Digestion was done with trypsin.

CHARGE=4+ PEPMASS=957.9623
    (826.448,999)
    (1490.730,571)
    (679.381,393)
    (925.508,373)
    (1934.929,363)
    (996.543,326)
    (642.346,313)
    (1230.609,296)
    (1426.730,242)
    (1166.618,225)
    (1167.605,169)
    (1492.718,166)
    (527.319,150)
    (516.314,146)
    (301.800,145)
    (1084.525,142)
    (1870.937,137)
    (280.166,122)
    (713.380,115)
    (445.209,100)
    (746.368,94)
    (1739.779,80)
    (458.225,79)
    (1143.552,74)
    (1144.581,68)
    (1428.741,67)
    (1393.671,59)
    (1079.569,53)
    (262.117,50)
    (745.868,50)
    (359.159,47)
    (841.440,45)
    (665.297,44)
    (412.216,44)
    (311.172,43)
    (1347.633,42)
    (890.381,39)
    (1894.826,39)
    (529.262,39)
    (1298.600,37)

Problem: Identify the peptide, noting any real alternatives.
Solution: DKDVALAQDQFDSSLFNPVTM[+15.9949]PYSM[+15.9949]AVFYEVLR
P(correct): 99%
Could also be: none

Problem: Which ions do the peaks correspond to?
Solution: {"y4": 516.314, "y5": 679.381, "y6": 826.448, "y7": 925.508, "y8": 996.543, "y10": 1230.609, "y11": 1393.671, "y12": 1490.730, "y12²⁺": 745.868, "y16": 1934.929, "b3": 359.159, "b4": 458.225, "b5": 529.262, "b6": 642.346, "b7": 713.380, "b8": 841.440, "b10": 1084.525, "y10-CH4SO": 1166.618, "y12-CH4SO": 1426.730, "y16-CH4SO": 1870.937, "b8-H2O²⁺": 412.216, "b12-NH3²⁺": 665.297, "internal-FN": 262.117, "internal-NPV": 311.172, "internal-PVTM[+15.9949]": 445.209}